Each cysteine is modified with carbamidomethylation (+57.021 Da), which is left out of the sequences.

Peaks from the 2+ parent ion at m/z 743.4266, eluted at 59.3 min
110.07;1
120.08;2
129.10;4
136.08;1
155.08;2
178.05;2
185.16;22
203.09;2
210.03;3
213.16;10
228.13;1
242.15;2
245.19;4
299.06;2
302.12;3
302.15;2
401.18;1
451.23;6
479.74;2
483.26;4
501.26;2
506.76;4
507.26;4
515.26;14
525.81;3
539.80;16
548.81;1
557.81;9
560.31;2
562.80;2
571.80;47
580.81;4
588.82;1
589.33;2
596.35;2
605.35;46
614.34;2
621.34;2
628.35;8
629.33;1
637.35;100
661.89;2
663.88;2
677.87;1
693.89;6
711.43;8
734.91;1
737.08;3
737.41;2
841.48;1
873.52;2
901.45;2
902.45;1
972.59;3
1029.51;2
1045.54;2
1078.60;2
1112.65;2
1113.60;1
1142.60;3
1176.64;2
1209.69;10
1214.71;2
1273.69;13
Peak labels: y2 +IL = 245.19; y8 = 873.52; y9 +V = 972.59; y10^2 +M[+15.9949] = 560.31; y11 +G = 1176.64; y11^2 = 588.82; y12 +P = 1273.69; y12^2 = 637.35; y13^2 +L = 693.89; b2 +VL = 213.16; b10 = 1113.60; b12^2 +GA = 621.34; b13^2 +I = 677.87; y11-CH4SO = 1112.65; y12-CH4SO = 1209.69; y12-CH4SO^2 = 605.35; y12-H2O^2 = 628.35; y13-CH4SO^2 = 661.89; a2 = 185.16; parent-CH4SO^2 = 711.43; parent-NH3^2 = 734.91; PG internal = 155.08; GAI internal = 242.15; PGM[+15.9949] internal = 302.12; PGM[+15.9949]V internal = 401.18
Best hit: VLPGM[+15.9949]VERSKGAIL
Match confidence: 99%
Elemental formula: C65H116N18O19S
Calculated mass: 1484.8385 Da
Share of listed intensity explained: 60%
Bonds covered: 9 of 13
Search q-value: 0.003
Source protein: Very-long-chain 3-oxoacyl-CoA reductase (HSD17B12, Q53GQ0)
Protein positions: 172-185
Species: Homo sapiens
Precursor neutral mass: 1484.839 Da
Residues whose order the peaks leave open: E7-K10, G11-A12

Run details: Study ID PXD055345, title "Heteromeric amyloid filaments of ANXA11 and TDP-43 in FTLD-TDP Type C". Species sampled: Homo sapiens. Sarkosyl-insoluble filaments, HFIP disassembly, urea, reduction/alkylation, chymotrypsin digestion, STAGE-tip fractionation (5-60% MeCN), nanoLC C18, Q Exactive Plus, DDA top15. The sample: material: prefrontal cortex, sarkosyl-insoluble filament extract; clinical group: FTLD-TDP type C; extract: sarkosyl-insoluble, chymotrypsin digest; fraction: 4. The digestion used chymotrypsin. Spectra from Q Exactive Plus, fragmentation method HCD.